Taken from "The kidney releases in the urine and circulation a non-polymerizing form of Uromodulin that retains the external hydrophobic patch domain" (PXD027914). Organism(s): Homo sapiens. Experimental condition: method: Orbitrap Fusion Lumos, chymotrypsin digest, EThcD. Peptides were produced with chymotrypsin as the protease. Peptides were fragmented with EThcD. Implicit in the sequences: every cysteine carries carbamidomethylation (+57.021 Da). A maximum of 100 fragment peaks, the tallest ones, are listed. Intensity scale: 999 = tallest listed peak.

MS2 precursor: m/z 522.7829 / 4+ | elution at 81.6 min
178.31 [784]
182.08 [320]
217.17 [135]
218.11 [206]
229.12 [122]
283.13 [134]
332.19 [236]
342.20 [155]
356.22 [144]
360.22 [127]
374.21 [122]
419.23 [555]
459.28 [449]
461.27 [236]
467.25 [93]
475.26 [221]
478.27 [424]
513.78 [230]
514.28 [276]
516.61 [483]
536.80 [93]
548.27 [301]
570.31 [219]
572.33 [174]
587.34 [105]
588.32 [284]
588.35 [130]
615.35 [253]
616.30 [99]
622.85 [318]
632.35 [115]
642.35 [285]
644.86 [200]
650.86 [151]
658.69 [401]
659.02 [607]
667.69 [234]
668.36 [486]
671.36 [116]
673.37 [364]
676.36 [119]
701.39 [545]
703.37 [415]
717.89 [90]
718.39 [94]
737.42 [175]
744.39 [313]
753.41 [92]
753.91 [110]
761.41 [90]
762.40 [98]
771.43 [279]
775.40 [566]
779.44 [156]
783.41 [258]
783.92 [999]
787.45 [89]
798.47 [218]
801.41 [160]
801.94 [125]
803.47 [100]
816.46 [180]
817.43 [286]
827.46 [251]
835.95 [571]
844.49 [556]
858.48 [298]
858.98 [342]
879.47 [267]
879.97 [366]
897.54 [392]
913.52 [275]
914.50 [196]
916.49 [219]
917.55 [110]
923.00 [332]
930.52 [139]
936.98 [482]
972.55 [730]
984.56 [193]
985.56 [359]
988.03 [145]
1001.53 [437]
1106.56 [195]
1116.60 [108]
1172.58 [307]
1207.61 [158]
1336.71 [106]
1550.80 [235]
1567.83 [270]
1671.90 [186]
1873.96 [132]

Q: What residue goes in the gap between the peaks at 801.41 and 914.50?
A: The difference is 113.09, which corresponds to leucine or isoleucine (L/I), residue mass 113.08.

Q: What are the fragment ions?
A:
mz,ion
817.43,y7
930.52,y8
779.44,y13^2
616.30,z5
744.39,z6
801.41,z7
914.50,z8
1172.58,z10
771.43,z13^2
835.95,z14^2
879.47,z15^2
936.98,z16^2
667.69,z17^3
217.17,c2
332.19,c3
419.23,c4
548.27,c5
676.36,c6
917.55,c8
459.28,c8^2
588.32,c10^2
644.86,c11^2
673.37,c12^2
737.42,c13^2
801.94,c14^2
858.48,c15^2
923.00,c16^2
658.69,c17^3
1671.90,z14+1
1873.96,z16+1
1567.83,b14-18
659.02,c17^3 isotope
858.98,c15^2 isotope
879.97,z15^2 isotope

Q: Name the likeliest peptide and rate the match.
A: AKDSEKLKEEIGKELEEL (prob. 99%)

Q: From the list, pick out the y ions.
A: y7, y8 and y13.

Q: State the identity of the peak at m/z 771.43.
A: The annotation at m/z 771.43 is z13^2, which stands for the last 13 residues (KLKEEIGKELEEL), charge 2+.

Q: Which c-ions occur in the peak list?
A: c2, c3, c4, c5, c6, c8, c10, c11, c12, c13, c14, c15, c16 and c17.

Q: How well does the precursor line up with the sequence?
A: The theoretical value, m/z 522.7822, yields a relative error of +1.3 ppm.